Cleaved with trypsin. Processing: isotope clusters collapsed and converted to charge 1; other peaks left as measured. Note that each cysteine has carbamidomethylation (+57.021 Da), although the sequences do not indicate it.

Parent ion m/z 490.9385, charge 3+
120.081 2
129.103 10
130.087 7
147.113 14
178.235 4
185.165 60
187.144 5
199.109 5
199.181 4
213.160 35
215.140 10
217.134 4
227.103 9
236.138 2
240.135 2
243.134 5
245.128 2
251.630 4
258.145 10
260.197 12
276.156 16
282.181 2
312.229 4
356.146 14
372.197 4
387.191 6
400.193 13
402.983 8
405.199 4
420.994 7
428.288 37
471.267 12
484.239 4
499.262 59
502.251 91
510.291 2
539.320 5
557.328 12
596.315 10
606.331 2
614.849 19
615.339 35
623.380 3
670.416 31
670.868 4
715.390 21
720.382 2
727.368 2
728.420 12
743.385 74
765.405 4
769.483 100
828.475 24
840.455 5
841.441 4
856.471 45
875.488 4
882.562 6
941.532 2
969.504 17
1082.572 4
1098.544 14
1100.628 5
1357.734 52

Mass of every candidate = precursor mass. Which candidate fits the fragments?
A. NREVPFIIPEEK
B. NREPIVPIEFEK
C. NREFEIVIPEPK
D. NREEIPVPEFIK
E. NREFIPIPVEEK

Option A.

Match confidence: very high
Explained peaks: y1 +K at 147.113, y2 +E at 276.156, y3 +E at 405.199, y4 +P at 502.251, y4++ at 251.630, y5 +I at 615.339, y6 +I at 728.420, y7 +F at 875.488, b3 +NRE at 400.193, b4 +V at 499.262, b5 +P at 596.315, b6 +F at 743.385, b6++ at 372.197, b7 +I at 856.471, y1-H2O at 129.103, y1-NH3 at 130.087, y2-H2O at 258.145, y3-H2O at 387.191, y4-H2O at 484.239, a4 at 471.267, a6 at 715.390, a7 at 828.475, internal-PE-CO at 199.109, internal-PF-CO at 217.134, internal-PE at 227.103, internal-PF at 245.128, internal-PEE at 356.146, immonium F at 120.081